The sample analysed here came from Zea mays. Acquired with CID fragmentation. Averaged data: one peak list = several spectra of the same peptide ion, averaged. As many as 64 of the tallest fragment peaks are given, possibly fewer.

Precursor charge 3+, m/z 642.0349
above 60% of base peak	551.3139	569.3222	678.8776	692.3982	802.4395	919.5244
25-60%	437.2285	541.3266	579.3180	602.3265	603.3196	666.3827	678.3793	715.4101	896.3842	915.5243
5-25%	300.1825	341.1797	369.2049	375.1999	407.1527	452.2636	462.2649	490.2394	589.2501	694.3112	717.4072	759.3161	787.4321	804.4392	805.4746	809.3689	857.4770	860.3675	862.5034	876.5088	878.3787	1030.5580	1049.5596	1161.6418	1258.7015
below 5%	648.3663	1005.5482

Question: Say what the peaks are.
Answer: 579.3180: y4, 692.3982: y5, 862.5034: y7, 919.5244: y8, 1161.6418: y10, 1258.7015: y11, 678.3793: y12++, 369.2049: b4, 569.3222: b6, 876.5088: b9, 1005.5482: b10, 1030.5580: y9-H2O, 551.3139: b6-H2O, 648.3663: b7-H2O, 541.3266: a6, 437.2285: internal-PPLE

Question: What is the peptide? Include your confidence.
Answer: PSLASLPPLEGGLLQYLR
Estimated confidence: 99%

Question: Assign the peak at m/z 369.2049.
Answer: The peak at m/z 369.2049 is assigned to b4, which represents the first 4 residues (PSLA), charge 1+.

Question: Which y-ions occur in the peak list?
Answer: y4, y5, y7, y8, y10, y11 and y12.

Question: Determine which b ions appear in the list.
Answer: b4, b6, b9 and b10.